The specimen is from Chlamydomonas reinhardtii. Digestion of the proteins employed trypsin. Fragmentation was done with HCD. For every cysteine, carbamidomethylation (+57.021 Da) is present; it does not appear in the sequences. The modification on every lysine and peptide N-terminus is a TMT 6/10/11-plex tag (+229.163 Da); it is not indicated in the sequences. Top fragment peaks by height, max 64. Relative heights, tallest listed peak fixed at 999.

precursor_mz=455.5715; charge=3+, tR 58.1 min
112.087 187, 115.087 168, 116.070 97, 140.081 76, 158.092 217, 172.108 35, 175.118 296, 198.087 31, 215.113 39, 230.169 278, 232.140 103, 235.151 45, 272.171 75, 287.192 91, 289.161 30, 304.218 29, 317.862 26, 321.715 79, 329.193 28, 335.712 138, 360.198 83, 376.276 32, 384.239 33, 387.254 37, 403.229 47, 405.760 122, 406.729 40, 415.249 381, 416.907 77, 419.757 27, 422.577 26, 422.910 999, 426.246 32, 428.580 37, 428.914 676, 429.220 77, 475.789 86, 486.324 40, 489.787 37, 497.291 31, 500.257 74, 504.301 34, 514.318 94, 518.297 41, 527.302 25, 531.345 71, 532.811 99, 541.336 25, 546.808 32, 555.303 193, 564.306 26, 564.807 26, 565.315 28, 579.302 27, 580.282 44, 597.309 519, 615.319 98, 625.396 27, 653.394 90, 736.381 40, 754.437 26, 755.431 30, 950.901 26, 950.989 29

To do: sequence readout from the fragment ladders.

A precursor at m/z 455.5715 with charge 3+ means a neutral mass of 1363.693 Da.

y ladder (C-terminus first), start = water + proton (19.018):
y1 175.118: +156.100 = R
y2 232.140: +57.022 = G
y3 289.161: +57.021 = G
y4 360.198: +71.037 = A
Spacing between the final y ion and MH+: 1004.50 = a gap (residues unknown)

The b series is read from the N-terminus and starts from a proton (1.007):
b1 287.192: +286.185 = G with the terminal +229.16
b2 415.249: +128.057 = Q
b3 514.318: +99.069 = V

Between the cleavages of b 514.318 and y 360.198, by the precursor mass: 491.19 = a gap (residues unknown)

That gives GQV{491.19}AGGR; these steps do not settle the rest.

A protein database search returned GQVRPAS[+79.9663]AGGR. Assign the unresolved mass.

RPAS[+79.9663] accounts for the 491.19 gap (calc. 491.189).
The whole peptide comes to 1363.692 Da, against 1363.693 measured.

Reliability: 0.99
Annotated peaks:
112.087	immonium R-NH3
158.092	y1-NH3+
175.118	y1+
215.113	y2-NH3+
230.169	intact tag
232.140	y2+
287.192	b1+
289.161	y3+
335.712	b4++
360.198	y4+
384.239	b5++
387.254	a2+
415.249	b2+
419.757	b6++
422.910	prec-H3PO4+++
429.220	y5-H3PO4+
486.324	a3+
489.787	b8-H3PO4++
497.291	b3-NH3+
500.257	y6-H3PO4+
514.318	b3+
518.297	b9-H3PO4++
546.808	b10-H3PO4++
597.309	y7-H3PO4+
653.394	b4-NH3+